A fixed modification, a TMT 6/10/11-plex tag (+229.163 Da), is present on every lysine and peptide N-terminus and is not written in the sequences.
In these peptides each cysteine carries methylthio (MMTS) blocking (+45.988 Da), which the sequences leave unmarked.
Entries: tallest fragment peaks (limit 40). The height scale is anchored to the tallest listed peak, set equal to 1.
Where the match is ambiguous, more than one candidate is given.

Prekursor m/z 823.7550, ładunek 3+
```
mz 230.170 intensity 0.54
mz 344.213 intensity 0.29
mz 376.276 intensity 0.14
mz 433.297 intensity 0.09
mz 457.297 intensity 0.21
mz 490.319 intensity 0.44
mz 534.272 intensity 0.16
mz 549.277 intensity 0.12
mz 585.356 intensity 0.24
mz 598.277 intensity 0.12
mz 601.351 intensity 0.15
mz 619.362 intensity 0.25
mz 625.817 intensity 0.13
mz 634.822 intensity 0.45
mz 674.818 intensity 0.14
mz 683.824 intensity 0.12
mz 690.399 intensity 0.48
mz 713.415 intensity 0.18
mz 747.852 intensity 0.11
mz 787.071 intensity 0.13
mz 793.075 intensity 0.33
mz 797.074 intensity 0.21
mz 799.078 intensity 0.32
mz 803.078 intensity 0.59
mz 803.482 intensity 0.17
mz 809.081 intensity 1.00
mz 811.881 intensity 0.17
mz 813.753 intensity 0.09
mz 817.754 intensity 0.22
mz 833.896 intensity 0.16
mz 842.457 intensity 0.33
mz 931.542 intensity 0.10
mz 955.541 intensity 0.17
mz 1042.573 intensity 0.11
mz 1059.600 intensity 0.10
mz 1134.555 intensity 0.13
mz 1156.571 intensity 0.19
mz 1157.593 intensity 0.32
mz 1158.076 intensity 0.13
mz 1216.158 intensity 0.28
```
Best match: NLQQEISDLTEQIAEGGK + a calcium ion in place of two protons (+37.947 Da) (site open)
Posterior probability: 0.90
Neutral mass: 2468.243 Da
Peak assignments:
  230.17 intact tag
  690.40 y5
  490.32 y3
  842.46 b5
  344.21 b1
  619.36 y4
  585.36 b3
  817.75 precursor-H2O+++
  457.30 b2
  713.42 b4
  803.48 y6
  955.54 b6
  601.35 y4-H2O
  376.28 y1
  1042.57 b7
  931.54 y7
  433.30 y2

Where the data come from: Sample species: Mus musculus. The sample: strain: C57BL/6J; material: quadriceps muscle; extract: TiO2 phosphopeptide enrichment (acetyl-lysine flow-through); sex: female; mixed groups: young, aged, aged + Corylin, pooled reference. Proteolysis was carried out with trypsin. Instrument used: Orbitrap Fusion Lumos.